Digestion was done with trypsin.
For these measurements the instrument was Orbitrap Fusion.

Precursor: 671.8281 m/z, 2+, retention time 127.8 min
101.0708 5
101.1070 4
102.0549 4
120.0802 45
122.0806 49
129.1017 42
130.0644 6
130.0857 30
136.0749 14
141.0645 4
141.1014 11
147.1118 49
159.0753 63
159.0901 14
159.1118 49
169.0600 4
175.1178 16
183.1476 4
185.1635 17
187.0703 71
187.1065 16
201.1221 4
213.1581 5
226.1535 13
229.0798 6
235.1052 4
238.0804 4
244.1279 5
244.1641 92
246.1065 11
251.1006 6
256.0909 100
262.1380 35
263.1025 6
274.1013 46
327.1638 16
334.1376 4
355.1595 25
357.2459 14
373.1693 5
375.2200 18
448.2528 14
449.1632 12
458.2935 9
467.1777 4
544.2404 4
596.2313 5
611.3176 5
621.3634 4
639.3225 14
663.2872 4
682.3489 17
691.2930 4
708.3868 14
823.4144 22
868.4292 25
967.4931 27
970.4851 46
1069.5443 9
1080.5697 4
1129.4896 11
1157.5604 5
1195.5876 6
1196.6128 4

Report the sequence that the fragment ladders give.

For the precursor at m/z 671.8281 in charge state 2+, the neutral mass is 1341.642 Da.

The y series goes from the C-terminus, and its starting value is water plus a proton (19.018):
y1 147.1118: +128.0940 = K
y2 244.1641: +97.0523 = P
y3 357.2459: +113.0818 = L/I
y4 458.2935: +101.0476 = T
y6 708.3868: +250.0933 = a gap consistent with S + Y
y7 823.4144: +115.0276 = D
y8 970.4851: +147.0707 = F
y9 1069.5443: +99.0592 = V
Interval from the last y ion to the full peptide (MH+): 273.10 = a gap consistent with C(+57.02) + L/I, or S + W

b series, read from the N-terminus, starting from a proton (1.007):
b? 187.0703: +186.0630 = a gap consistent with W, or A + D, or E + G
b? 274.1013: +87.0310 = S
b? 373.1693: +99.0680 = V

Reading, N- to C-terminus: <gap 186.0630>SVFD<gap 250.0933>TLPK (unresolved stretches are given as masses). Each L may be isoleucine.

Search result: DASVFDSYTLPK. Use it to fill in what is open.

The gap of 186.0630 is DA, calculated 186.064.
The gap of 250.0933 is SY, calculated 250.095.
The peptide's calculated mass is 1341.645 Da.

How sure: 99%
Fragment matches: 101.1070 is imm. K, 120.0802 is imm. F, 129.1017 is y1-H2O, 130.0857 is y1-NH3, 136.0749 is imm. Y, 147.1118 is y1, 159.0753 is a2, 159.1118 is int. SV-CO, 169.0600 is b2-H2O, 187.0703 is b2, 187.1065 is int. SV, 226.1535 is y2-H2O, 235.1052 is int. FD-CO, 244.1641 is y2, 246.1065 is a3, 251.1006 is int. SY, 256.0909 is b3-H2O, 263.1025 is int. FD, 274.1013 is b3, 355.1595 is b4-H2O, 357.2459 is y3, 373.1693 is b4, 458.2935 is y4, 467.1777 is int. DSYT, 708.3868 is y6, 823.4144 is y7, 970.4851 is y8, 1069.5443 is y9